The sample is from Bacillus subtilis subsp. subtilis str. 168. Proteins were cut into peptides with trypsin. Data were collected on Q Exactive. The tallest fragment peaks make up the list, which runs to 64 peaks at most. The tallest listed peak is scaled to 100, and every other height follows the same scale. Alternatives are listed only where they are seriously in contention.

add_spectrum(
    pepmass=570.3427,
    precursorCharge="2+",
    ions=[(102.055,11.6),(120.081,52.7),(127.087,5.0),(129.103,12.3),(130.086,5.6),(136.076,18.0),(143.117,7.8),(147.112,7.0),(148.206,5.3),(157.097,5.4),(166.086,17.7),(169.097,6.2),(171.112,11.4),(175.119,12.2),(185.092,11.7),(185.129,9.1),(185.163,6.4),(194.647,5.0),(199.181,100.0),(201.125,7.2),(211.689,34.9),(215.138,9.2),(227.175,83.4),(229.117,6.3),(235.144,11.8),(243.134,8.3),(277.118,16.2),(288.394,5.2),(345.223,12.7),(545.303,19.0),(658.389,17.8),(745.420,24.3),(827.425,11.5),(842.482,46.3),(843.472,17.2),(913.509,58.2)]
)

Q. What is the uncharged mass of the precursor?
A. Multiplying (m/z − 1.00728) by 2 gives a neutral mass of 1138.671 Da.

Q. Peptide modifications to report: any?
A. No reportable modification.

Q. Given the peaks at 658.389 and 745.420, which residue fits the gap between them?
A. For a gap of 87.031, the match is serine (S), with residue mass 87.032.

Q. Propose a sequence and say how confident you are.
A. LIAPSIAEGLR
Probability correct: 0.99
Also possible: none found

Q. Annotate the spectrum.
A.
Imm-E	102.055
internal-GL-CO	143.117
internal-PS-CO	157.097
internal-AP	169.097
internal-GL	171.112
y1	175.119
internal-PS	185.092
internal-IA	185.129
a2	199.181
internal-SI	201.125
b2	227.175
y3	345.223
y5	545.303
y6	658.389
y7	745.420
y9	913.509

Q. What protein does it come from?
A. Mannitol-1-phosphate 5-dehydrogenase (mtlD, P42957), residues 96 to 106.

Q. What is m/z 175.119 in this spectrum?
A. The ion observed at m/z 175.119 is y1. It represents the last residue (R), charge 1+.